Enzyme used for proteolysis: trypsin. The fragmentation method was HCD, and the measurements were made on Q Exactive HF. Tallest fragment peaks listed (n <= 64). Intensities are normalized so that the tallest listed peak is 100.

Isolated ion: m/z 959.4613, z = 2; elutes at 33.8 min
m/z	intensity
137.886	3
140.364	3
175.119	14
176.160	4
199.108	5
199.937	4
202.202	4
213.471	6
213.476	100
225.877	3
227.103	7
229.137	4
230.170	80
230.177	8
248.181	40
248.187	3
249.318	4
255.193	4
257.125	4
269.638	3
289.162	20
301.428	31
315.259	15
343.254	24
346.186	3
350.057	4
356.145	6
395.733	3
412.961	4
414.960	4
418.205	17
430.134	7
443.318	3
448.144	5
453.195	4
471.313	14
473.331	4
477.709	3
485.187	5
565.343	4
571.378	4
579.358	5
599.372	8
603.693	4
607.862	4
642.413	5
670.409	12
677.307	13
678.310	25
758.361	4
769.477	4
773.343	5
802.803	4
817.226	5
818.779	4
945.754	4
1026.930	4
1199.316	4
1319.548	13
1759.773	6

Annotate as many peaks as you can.
y1 +R (175.119); y3 +GG (289.162); y4 +E (418.205); y7 +PEE (773.343); y12 (1319.548); b1 +[TMT6plex]-I (343.254); b2 +Q (471.313); b3 +Q (599.372); b4 +A (670.409); b5 +V (769.477); a1 (315.259); a2 (443.318); a3 (571.378); a4 (642.413); PEE internal (356.145); PEEE internal (485.187); whole tag (230.170)

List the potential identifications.
1. [TMT6plex]-IQQAVESC[Carbamidomethyl]PEEEGGR, probability 0.99

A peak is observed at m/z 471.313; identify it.
The ion b2 accounts for m/z 471.313: the first 2 residues (IQ), charge 1+.